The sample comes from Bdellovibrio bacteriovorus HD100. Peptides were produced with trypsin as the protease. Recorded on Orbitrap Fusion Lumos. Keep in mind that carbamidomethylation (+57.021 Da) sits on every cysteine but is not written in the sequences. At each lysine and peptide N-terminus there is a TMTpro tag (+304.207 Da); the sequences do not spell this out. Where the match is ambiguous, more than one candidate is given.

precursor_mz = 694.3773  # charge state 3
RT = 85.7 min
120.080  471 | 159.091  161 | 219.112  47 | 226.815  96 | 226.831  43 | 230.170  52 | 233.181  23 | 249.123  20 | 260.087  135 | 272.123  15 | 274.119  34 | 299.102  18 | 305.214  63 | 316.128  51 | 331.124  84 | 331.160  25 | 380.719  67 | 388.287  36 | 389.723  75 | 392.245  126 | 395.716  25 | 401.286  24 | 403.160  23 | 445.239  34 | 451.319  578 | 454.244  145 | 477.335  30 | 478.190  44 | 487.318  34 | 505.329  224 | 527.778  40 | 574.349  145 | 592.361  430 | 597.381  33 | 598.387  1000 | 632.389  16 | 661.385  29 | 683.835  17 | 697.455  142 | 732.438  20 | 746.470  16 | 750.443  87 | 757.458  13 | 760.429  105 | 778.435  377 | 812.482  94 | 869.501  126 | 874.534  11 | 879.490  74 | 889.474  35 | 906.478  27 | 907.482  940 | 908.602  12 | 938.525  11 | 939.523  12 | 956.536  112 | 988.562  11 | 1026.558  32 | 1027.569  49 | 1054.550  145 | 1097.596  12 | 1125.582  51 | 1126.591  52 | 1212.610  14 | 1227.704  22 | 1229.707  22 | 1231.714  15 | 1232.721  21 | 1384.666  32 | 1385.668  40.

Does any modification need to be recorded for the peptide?
No, none to report.

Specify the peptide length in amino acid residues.
13 residues in total.

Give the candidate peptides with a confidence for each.
SISWEFASGDVFK, 99%

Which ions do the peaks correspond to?
F immonium = 120.080, W immonium = 159.091, int. FA = 219.112, int. SGD = 260.087, int. GDV = 272.123, int. SW = 274.119, whole tag = 305.214, int. WE = 316.128, int. ASGD = 331.124, b1 = 392.245, int. SWE = 403.160, y1 = 451.319, a2 = 477.335, b2-H2O = 487.318, b2 = 505.329, b3-H2O = 574.349, b3 = 592.361, y2 = 598.387, y3 = 697.455, a4 = 750.443, b4-H2O = 760.429, b4 = 778.435, y4 = 812.482, y5 = 869.501, a5 = 879.490, b5-H2O = 889.474, b5 = 907.482, y6-H2O = 938.525, y6-H2O 13C = 939.523, y6 = 956.536, a6 = 1026.558, y7 = 1027.569, b6 = 1054.550, a7 = 1097.596, b7 = 1125.582, b7 13C = 1126.591, b8 = 1212.610, b10 = 1384.666, b10 13C = 1385.668
Another precursor seems to contribute: VLDQLDLLR [z=2] - y3 = 401.286, b3 = 632.389, y6 = 757.458, b6 = 988.562